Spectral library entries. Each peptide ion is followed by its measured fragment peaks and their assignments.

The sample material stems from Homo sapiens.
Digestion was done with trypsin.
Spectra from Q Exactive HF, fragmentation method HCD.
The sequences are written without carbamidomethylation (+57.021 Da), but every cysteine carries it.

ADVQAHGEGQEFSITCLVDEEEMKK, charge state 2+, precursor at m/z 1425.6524
moz = 129.102; RelativeIntensity = 1000; ion = y1-H2O | moz = 138.055; RelativeIntensity = 385 | moz = 168.066; RelativeIntensity = 185 | moz = 204.086; RelativeIntensity = 233 | moz = 228.133; RelativeIntensity = 198; ion = int VQ
moz = 259.093; RelativeIntensity = 177; ion = int EE | moz = 260.143; RelativeIntensity = 343; ion = int MK | moz = 275.207; RelativeIntensity = 493; ion = y2 | moz = 406.247; RelativeIntensity = 468; ion = y3 | moz = 414.198; RelativeIntensity = 248; ion = b4
moz = 485.233; RelativeIntensity = 462; ion = b5 | moz = 503.161; RelativeIntensity = 186; ion = int DEEE | moz = 535.291; RelativeIntensity = 358; ion = y4 | moz = 594.298; RelativeIntensity = 555; ion = a6 | moz = 622.294; RelativeIntensity = 721; ion = b6
moz = 664.333; RelativeIntensity = 284; ion = y5 | moz = 679.318; RelativeIntensity = 403; ion = b7 | moz = 793.375; RelativeIntensity = 646; ion = y6 | moz = 808.357; RelativeIntensity = 536; ion = b8 | moz = 908.402; RelativeIntensity = 570; ion = y7
moz = 993.440; RelativeIntensity = 290; ion = b10 | moz = 1007.470; RelativeIntensity = 261; ion = y8 | moz = 1122.482; RelativeIntensity = 378; ion = b11 | moz = 1184.041; RelativeIntensity = 261 | moz = 1269.554; RelativeIntensity = 345; ion = b12
moz = 1280.591; RelativeIntensity = 208; ion = y10 | moz = 1333.613; RelativeIntensity = 205 | moz = 1338.573; RelativeIntensity = 179; ion = b13-H2O | moz = 1356.569; RelativeIntensity = 204; ion = b13 | moz = 1381.631; RelativeIntensity = 377; ion = y11
moz = 1382.634; RelativeIntensity = 423; ion = y11 M+1 | moz = 1417.188; RelativeIntensity = 235 | moz = 1417.632; RelativeIntensity = 288 | moz = 1451.648; RelativeIntensity = 183; ion = b14-H2O | moz = 1469.651; RelativeIntensity = 175
moz = 1581.761; RelativeIntensity = 190; ion = y13 | moz = 1582.765; RelativeIntensity = 278; ion = y13 M+1 | moz = 1729.822; RelativeIntensity = 217 | moz = 2043.934; RelativeIntensity = 197 | moz = 2229.989; RelativeIntensity = 209
Estimated probability: 99%

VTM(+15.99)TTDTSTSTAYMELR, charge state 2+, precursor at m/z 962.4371
moz = 128.095; RelativeIntensity = 286 | moz = 147.113; RelativeIntensity = 164 | moz = 156.090; RelativeIntensity = 504 | moz = 157.096; RelativeIntensity = 132 | moz = 159.113; RelativeIntensity = 298
moz = 175.119; RelativeIntensity = 213; ion = y1 | moz = 178.053; RelativeIntensity = 1000 | moz = 180.048; RelativeIntensity = 187 | moz = 185.092; RelativeIntensity = 157 | moz = 187.108; RelativeIntensity = 445
moz = 246.182; RelativeIntensity = 119 | moz = 249.090; RelativeIntensity = 268 | moz = 288.204; RelativeIntensity = 233; ion = y2 | moz = 300.120; RelativeIntensity = 202 | moz = 330.147; RelativeIntensity = 154; ion = b3-H2O
moz = 406.212; RelativeIntensity = 176 | moz = 477.251; RelativeIntensity = 304 | moz = 548.285; RelativeIntensity = 171; ion = y4 | moz = 558.771; RelativeIntensity = 120 | moz = 559.275; RelativeIntensity = 142
moz = 711.339; RelativeIntensity = 264; ion = y5 | moz = 760.402; RelativeIntensity = 154 | moz = 782.384; RelativeIntensity = 146; ion = y6 | moz = 817.425; RelativeIntensity = 651 | moz = 883.437; RelativeIntensity = 151; ion = y7
moz = 933.450; RelativeIntensity = 115 | moz = 970.469; RelativeIntensity = 285; ion = y8 | moz = 971.459; RelativeIntensity = 122 | moz = 1019.477; RelativeIntensity = 133 | moz = 1071.511; RelativeIntensity = 285; ion = y9
moz = 1116.537; RelativeIntensity = 626 | moz = 1117.534; RelativeIntensity = 664 | moz = 1158.550; RelativeIntensity = 475; ion = y10 | moz = 1259.592; RelativeIntensity = 417; ion = y11 | moz = 1374.611; RelativeIntensity = 461; ion = y12
moz = 1375.633; RelativeIntensity = 262 | moz = 1415.722; RelativeIntensity = 698 | moz = 1416.722; RelativeIntensity = 852 | moz = 1475.669; RelativeIntensity = 252; ion = y13 | moz = 1576.721; RelativeIntensity = 307; ion = y14
Estimated probability: 99%

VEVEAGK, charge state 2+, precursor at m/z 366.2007
moz = 129.066; RelativeIntensity = 141; ion = int AG | moz = 129.103; RelativeIntensity = 425; ion = y1-H2O | moz = 130.087; RelativeIntensity = 150; ion = y1-NH3 | moz = 138.092; RelativeIntensity = 35 | moz = 138.232; RelativeIntensity = 31
moz = 147.077; RelativeIntensity = 47 | moz = 147.113; RelativeIntensity = 199; ion = y1 | moz = 152.930; RelativeIntensity = 28 | moz = 182.129; RelativeIntensity = 40 | moz = 183.114; RelativeIntensity = 357
moz = 186.124; RelativeIntensity = 44; ion = y2-H2O | moz = 189.927; RelativeIntensity = 30 | moz = 201.124; RelativeIntensity = 1000; ion = a2 | moz = 211.108; RelativeIntensity = 67; ion = b2-H2O | moz = 212.140; RelativeIntensity = 28
moz = 225.856; RelativeIntensity = 31 | moz = 229.119; RelativeIntensity = 520; ion = b2 | moz = 239.151; RelativeIntensity = 171 | moz = 240.098; RelativeIntensity = 167; ion = int EAG-H2O | moz = 240.134; RelativeIntensity = 189
moz = 257.161; RelativeIntensity = 414; ion = y3-H2O | moz = 258.109; RelativeIntensity = 166; ion = int EAG | moz = 258.145; RelativeIntensity = 707; ion = y3-NH3 | moz = 258.171; RelativeIntensity = 35 | moz = 261.642; RelativeIntensity = 32
moz = 272.484; RelativeIntensity = 32 | moz = 275.172; RelativeIntensity = 419; ion = y3 | moz = 275.204; RelativeIntensity = 43 | moz = 329.182; RelativeIntensity = 33 | moz = 340.152; RelativeIntensity = 47
moz = 344.577; RelativeIntensity = 34 | moz = 357.177; RelativeIntensity = 121; ion = int VEAG | moz = 369.176; RelativeIntensity = 142 | moz = 386.203; RelativeIntensity = 385; ion = y4-H2O | moz = 404.214; RelativeIntensity = 172; ion = y4
moz = 404.267; RelativeIntensity = 42 | moz = 502.343; RelativeIntensity = 37 | moz = 503.281; RelativeIntensity = 407; ion = y5 | moz = 614.311; RelativeIntensity = 174; ion = y6-H2O | moz = 632.325; RelativeIntensity = 374; ion = y6
Estimated probability: 99%

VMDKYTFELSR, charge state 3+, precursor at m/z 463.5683
moz = 120.081; RelativeIntensity = 354; ion = immonium F | moz = 129.103; RelativeIntensity = 912 | moz = 136.076; RelativeIntensity = 291; ion = immonium Y | moz = 155.118; RelativeIntensity = 790 | moz = 158.091; RelativeIntensity = 93; ion = y1-NH3
moz = 175.119; RelativeIntensity = 299; ion = y1 | moz = 184.109; RelativeIntensity = 60 | moz = 203.121; RelativeIntensity = 484; ion = a2 | moz = 209.092; RelativeIntensity = 156 | moz = 221.129; RelativeIntensity = 54; ion = int TF-CO
moz = 226.119; RelativeIntensity = 363 | moz = 231.116; RelativeIntensity = 72; ion = b2 | moz = 244.129; RelativeIntensity = 272; ion = y4-NH3(2+) | moz = 245.125; RelativeIntensity = 159; ion = y2-NH3 | moz = 247.075; RelativeIntensity = 59; ion = int MD
moz = 249.125; RelativeIntensity = 76; ion = int TF | moz = 249.159; RelativeIntensity = 109 | moz = 262.151; RelativeIntensity = 265; ion = y2 | moz = 265.119; RelativeIntensity = 49; ion = int YT | moz = 277.120; RelativeIntensity = 90; ion = int FE
moz = 320.162; RelativeIntensity = 48 | moz = 358.210; RelativeIntensity = 60; ion = y3-NH3 | moz = 375.173; RelativeIntensity = 48 | moz = 375.235; RelativeIntensity = 496; ion = y3 | moz = 378.167; RelativeIntensity = 66; ion = int TFE
moz = 389.183; RelativeIntensity = 93 | moz = 407.193; RelativeIntensity = 90; ion = int DKY | moz = 486.268; RelativeIntensity = 101; ion = y4-H2O | moz = 504.278; RelativeIntensity = 501; ion = y4 | moz = 520.224; RelativeIntensity = 64
moz = 538.235; RelativeIntensity = 105; ion = int MDKY | moz = 619.290; RelativeIntensity = 44; ion = b5-H2O | moz = 651.345; RelativeIntensity = 653; ion = y5 | moz = 708.364; RelativeIntensity = 43 | moz = 734.380; RelativeIntensity = 99; ion = y6-H2O
moz = 752.393; RelativeIntensity = 986; ion = y6 | moz = 897.445; RelativeIntensity = 145; ion = y7-H2O | moz = 915.458; RelativeIntensity = 1000; ion = y7 | moz = 1043.548; RelativeIntensity = 84; ion = y8 | moz = 1158.589; RelativeIntensity = 77; ion = y9
Estimated probability: 99%

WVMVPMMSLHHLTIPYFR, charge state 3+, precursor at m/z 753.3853
moz = 120.081; RelativeIntensity = 69; ion = immonium F | moz = 130.065; RelativeIntensity = 155 | moz = 132.081; RelativeIntensity = 82 | moz = 159.092; RelativeIntensity = 335; ion = immonium W | moz = 170.060; RelativeIntensity = 70
moz = 175.119; RelativeIntensity = 116; ion = y1 | moz = 186.128; RelativeIntensity = 219 | moz = 187.087; RelativeIntensity = 133 | moz = 201.106; RelativeIntensity = 101; ion = int PM-CO | moz = 203.121; RelativeIntensity = 200; ion = int VM-CO
moz = 213.138; RelativeIntensity = 165 | moz = 229.101; RelativeIntensity = 169; ion = int PM | moz = 231.115; RelativeIntensity = 105; ion = int VM | moz = 241.133; RelativeIntensity = 490 | moz = 251.150; RelativeIntensity = 62; ion = int LH
moz = 258.160; RelativeIntensity = 1000; ion = a2 | moz = 269.128; RelativeIntensity = 70 | moz = 275.125; RelativeIntensity = 54; ion = int HH | moz = 286.155; RelativeIntensity = 860; ion = b2 | moz = 360.139; RelativeIntensity = 71; ion = int PMM
moz = 417.195; RelativeIntensity = 223; ion = b3 | moz = 429.162; RelativeIntensity = 78 | moz = 447.172; RelativeIntensity = 73; ion = int PMMS | moz = 565.277; RelativeIntensity = 94; ion = y4-NH3 | moz = 582.303; RelativeIntensity = 447; ion = y4
moz = 669.320; RelativeIntensity = 93 | moz = 695.384; RelativeIntensity = 104; ion = y5 | moz = 697.313; RelativeIntensity = 137; ion = int PMMSLH | moz = 796.434; RelativeIntensity = 358; ion = y6 | moz = 834.373; RelativeIntensity = 77
moz = 871.945; RelativeIntensity = 363; ion = y14(2+) | moz = 909.519; RelativeIntensity = 421; ion = y7 | moz = 947.465; RelativeIntensity = 70 | moz = 1046.578; RelativeIntensity = 582; ion = y8 | moz = 1048.568; RelativeIntensity = 72
moz = 1183.637; RelativeIntensity = 339; ion = y9 | moz = 1296.728; RelativeIntensity = 60; ion = y10 | moz = 1383.741; RelativeIntensity = 107; ion = y11 | moz = 1514.797; RelativeIntensity = 55; ion = y12 | moz = 1742.885; RelativeIntensity = 74; ion = y14
Estimated probability: 99%

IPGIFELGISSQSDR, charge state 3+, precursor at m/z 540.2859
moz = 120.081; RelativeIntensity = 163; ion = immonium F | moz = 129.102; RelativeIntensity = 65 | moz = 136.076; RelativeIntensity = 133 | moz = 143.118; RelativeIntensity = 161 | moz = 147.077; RelativeIntensity = 88; ion = int SS-CO
moz = 155.082; RelativeIntensity = 141; ion = int PG | moz = 158.092; RelativeIntensity = 66; ion = y1-NH3 | moz = 159.092; RelativeIntensity = 94 | moz = 175.072; RelativeIntensity = 94; ion = int SS | moz = 175.119; RelativeIntensity = 505; ion = y1
moz = 240.171; RelativeIntensity = 71; ion = a3 | moz = 251.102; RelativeIntensity = 324 | moz = 268.165; RelativeIntensity = 262; ion = b3 | moz = 277.118; RelativeIntensity = 90; ion = int FE | moz = 348.119; RelativeIntensity = 108
moz = 353.254; RelativeIntensity = 87 | moz = 377.177; RelativeIntensity = 311; ion = y3 | moz = 387.238; RelativeIntensity = 71 | moz = 415.236; RelativeIntensity = 111; ion = int PGIF | moz = 488.208; RelativeIntensity = 130; ion = y4-NH3
moz = 505.240; RelativeIntensity = 254; ion = y4 | moz = 514.372; RelativeIntensity = 81 | moz = 515.364; RelativeIntensity = 76 | moz = 544.278; RelativeIntensity = 189; ion = int PGIFE | moz = 592.269; RelativeIntensity = 395; ion = y5
moz = 613.440; RelativeIntensity = 117 | moz = 614.442; RelativeIntensity = 165 | moz = 629.371; RelativeIntensity = 81 | moz = 643.281; RelativeIntensity = 112 | moz = 657.360; RelativeIntensity = 277; ion = b6
moz = 661.294; RelativeIntensity = 95; ion = y6-H2O | moz = 679.300; RelativeIntensity = 1000; ion = y6 | moz = 686.384; RelativeIntensity = 75 | moz = 696.370; RelativeIntensity = 64 | moz = 713.510; RelativeIntensity = 64
moz = 714.382; RelativeIntensity = 191 | moz = 799.481; RelativeIntensity = 101 | moz = 800.550; RelativeIntensity = 229 | moz = 827.468; RelativeIntensity = 232; ion = b8 | moz = 849.406; RelativeIntensity = 147; ion = y8
Estimated probability: 99%